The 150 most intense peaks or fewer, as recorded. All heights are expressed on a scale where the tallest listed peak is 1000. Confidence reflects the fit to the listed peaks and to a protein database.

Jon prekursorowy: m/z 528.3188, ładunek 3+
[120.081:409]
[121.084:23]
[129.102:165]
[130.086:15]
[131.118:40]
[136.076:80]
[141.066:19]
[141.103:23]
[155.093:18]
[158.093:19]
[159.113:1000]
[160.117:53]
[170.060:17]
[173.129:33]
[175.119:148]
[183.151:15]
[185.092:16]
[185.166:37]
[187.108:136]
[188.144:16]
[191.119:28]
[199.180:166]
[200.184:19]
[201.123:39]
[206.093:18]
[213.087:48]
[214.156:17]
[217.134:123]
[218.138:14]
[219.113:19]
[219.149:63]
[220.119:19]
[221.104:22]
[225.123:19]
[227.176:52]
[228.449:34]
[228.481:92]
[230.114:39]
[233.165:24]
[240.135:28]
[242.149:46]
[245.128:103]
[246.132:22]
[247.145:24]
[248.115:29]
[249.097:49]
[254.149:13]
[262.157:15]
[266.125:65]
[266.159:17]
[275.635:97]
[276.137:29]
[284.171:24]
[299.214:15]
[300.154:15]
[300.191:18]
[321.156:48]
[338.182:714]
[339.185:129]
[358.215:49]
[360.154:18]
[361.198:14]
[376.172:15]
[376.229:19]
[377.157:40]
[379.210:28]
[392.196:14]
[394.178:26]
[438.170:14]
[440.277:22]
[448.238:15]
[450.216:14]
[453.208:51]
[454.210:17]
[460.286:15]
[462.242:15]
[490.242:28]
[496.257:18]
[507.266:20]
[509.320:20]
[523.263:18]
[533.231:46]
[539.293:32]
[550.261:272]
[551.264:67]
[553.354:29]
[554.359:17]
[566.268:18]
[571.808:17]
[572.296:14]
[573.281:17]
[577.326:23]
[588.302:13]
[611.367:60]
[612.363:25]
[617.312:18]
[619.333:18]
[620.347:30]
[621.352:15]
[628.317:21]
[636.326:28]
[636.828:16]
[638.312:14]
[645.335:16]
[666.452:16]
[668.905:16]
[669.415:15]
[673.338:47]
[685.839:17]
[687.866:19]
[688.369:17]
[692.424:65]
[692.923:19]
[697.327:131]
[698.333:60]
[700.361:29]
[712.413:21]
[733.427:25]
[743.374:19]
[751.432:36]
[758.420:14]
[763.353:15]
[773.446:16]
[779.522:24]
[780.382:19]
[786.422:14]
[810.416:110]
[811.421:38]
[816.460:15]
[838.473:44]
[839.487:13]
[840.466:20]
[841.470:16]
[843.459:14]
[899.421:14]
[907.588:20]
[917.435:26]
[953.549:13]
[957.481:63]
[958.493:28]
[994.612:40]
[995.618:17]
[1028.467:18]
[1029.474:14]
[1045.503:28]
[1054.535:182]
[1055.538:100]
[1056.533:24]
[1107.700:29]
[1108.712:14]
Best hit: VFTQLSQLILHKR
Confidence in the match: 90%
Modifications: none; Elemental formula: C73H123N21O18; Calculated mass: 1581.9355 Da; Precursor mass error: -0.6 ppm; Matched intensity: 13%; Backbone bonds with an ion: 9 of 12; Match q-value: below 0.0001; Source protein: Zinc finger protein 420 (ZNF420, Q8TAQ5); Residues: 287-299; Organism: Homo sapiens; Measured neutral mass: 1581.935 Da; Stretches of unproven order: V1-F2, T3-Q4, H11-K12
Peak assignments: {"120.08": "imm F", "175.12": "y(1)", "219.15": "a(2)", "994.61": "y(8)", "553.35": "y(4)", "1107.70": "y(9)", "733.43": "y(12)-H2O 2+", "247.15": "b(2)", "779.52": "y(6)", "121.08": "imm F M+1", "440.28": "y(3)", "907.59": "y(7)", "158.09": "y(1)-NH3", "995.62": "y(8) M+1", "554.36": "y(4) M+1", "666.45": "y(5)", "668.91": "y(11) 2+", "1108.71": "y(9) M+1", "786.42": "b(7)-H2O"}
Likely interfering peptide: SVLLQHQLTHGNEKPFLFPDYR, 5+, precursor 528.68. Ions: b(2) 187.11, b(3) 300.19, y(2) 338.18, y(3) 453.21, y(4) 550.26, y(5) 697.33, y(6) 810.42, y(7) 957.48, y(8) 1054.54

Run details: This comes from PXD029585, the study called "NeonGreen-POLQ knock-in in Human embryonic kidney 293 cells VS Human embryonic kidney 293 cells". Taxon: Homo sapiens. Protease used: trypsin. Mass spectrometer Orbitrap Exploris 480, fragmentation HCD.